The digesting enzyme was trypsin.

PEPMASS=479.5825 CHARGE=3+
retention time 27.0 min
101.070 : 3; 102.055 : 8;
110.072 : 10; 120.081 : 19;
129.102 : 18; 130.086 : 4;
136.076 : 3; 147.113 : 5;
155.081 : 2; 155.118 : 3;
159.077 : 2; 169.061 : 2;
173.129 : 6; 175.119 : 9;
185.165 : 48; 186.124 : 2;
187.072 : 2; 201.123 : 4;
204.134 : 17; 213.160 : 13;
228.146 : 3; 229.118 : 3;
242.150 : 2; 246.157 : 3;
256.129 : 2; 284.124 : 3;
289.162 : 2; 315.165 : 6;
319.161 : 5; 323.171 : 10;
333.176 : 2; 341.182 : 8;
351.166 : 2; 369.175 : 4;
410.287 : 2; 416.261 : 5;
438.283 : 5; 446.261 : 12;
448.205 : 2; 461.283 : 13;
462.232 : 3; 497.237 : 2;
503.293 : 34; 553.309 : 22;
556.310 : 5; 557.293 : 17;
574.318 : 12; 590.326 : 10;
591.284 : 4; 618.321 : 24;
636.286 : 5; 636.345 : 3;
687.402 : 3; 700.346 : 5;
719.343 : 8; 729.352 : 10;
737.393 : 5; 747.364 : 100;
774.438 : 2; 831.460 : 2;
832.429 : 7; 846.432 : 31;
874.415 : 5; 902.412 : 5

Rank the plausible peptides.
RAPIDM[+15.9949]FEGTRK
Posterior probability: 99%

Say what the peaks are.
147.113 (y1), 461.283 (y4), 590.326 (y5), 737.393 (y6), 228.146 (b2), 438.283 (b4), 553.309 (b5), 700.346 (b6), 129.102 (y1-H2O), 130.086 (y1-NH3), 636.345 (b6-CH4SO), 410.287 (a4), 102.055 (Imm-E), 120.081 (Imm-F)

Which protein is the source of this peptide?
Putative heat shock protein (A0A3Q0KHG3), residues 332 to 343; the same sequence is also encoded elsewhere (other genes: 1).

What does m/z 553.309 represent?
The identity of the m/z 553.309 peak is b5: the first 5 residues (RAPID), charge 1+.

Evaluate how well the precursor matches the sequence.
The calculated value is m/z 479.5820, and the resulting error is +1.0 ppm.